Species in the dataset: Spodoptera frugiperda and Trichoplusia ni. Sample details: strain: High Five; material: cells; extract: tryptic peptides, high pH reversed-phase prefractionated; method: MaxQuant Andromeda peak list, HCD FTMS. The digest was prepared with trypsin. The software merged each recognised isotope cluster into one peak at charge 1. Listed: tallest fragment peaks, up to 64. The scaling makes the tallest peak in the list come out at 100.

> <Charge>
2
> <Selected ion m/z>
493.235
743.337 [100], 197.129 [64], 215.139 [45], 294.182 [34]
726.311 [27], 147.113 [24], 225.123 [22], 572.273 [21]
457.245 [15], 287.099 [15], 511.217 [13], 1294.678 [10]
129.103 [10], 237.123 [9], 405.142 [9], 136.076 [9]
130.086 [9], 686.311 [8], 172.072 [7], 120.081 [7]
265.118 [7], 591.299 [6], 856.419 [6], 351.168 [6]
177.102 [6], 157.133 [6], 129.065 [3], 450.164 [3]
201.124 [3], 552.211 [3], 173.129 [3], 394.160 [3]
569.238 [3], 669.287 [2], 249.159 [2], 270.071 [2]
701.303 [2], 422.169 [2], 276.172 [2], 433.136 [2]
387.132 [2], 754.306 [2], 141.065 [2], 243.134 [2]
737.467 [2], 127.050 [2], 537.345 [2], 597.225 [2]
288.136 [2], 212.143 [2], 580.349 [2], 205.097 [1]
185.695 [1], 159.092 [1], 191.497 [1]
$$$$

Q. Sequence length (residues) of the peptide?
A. Residue count: 8.

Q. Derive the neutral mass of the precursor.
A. Taking the proton mass 1.00728 off the m/z and then multiplying by 2 gives 984.455 Da.

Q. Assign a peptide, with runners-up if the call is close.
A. ELGNDYFK
Conf.: 99%

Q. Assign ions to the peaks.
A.
120.081 F immonium
129.103 y1-H2O
130.086 y1-NH3
136.076 Y immonium
147.113 y1
172.072 internal-GN
215.139 a2
225.123 b2-H2O
243.134 b2
276.172 y2-H2O
287.099 internal-GND
294.182 y2
450.164 internal-GNDY
457.245 y3
511.217 b5-H2O
572.273 y4
669.287 y5-NH3
686.311 y5
726.311 y6-NH3
743.337 y6
856.419 y7

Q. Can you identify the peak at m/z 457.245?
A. The signal at m/z 457.245 corresponds to y3, namely the last 3 residues (YFK), charge 1+.

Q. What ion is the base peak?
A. m/z 743.337: y6, the last 6 residues (GNDYFK), charge 1+.